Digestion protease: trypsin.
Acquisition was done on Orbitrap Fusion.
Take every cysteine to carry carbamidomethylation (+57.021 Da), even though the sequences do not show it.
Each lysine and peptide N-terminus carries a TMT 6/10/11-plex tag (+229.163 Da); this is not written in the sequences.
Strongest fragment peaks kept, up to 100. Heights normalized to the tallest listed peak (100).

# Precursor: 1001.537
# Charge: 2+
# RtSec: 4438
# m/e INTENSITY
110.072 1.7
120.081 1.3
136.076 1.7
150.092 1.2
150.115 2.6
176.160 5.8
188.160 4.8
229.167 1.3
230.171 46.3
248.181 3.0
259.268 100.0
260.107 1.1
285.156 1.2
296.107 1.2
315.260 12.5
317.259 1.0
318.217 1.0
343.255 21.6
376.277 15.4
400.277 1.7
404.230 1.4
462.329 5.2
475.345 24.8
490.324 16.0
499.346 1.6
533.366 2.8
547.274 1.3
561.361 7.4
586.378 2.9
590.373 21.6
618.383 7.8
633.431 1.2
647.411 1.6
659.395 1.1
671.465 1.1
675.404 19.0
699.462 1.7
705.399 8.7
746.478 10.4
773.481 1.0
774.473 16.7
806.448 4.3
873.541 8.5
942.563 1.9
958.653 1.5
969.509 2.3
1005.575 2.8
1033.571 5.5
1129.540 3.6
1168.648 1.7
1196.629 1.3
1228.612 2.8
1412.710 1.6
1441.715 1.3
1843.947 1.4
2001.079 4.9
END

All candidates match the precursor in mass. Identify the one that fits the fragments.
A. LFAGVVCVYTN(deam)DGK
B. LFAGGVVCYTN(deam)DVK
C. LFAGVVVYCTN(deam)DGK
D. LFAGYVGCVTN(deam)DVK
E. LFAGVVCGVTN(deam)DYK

The answer is B. Ion types: b and y; matched: 6 for A, 19 for B, 6 for C, 12 for D and 8 for E.

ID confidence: 99%
Peaks accounted for: 376.277 [y1], 475.345 [y2], 590.373 [y3], 705.399 [y4], 806.448 [y5], 969.509 [y6], 1129.540 [y7], 1228.612 [y8], 1441.715 [y11], 343.255 [b1], 490.324 [b2], 561.361 [b3], 618.383 [b4], 675.404 [b5], 774.473 [b6], 873.541 [b7], 1033.571 [b8], 1196.629 [b9], 1412.710 [b11], 315.260 [a1], 462.329 [a2], 533.366 [a3], 647.411 [a5], 746.478 [a6], 1005.575 [a8], 1168.648 [a9], 260.107 [int. VC], 285.156 [int. AGGV], 120.081 [imm F], 136.076 [imm Y], 230.171 [whole tag]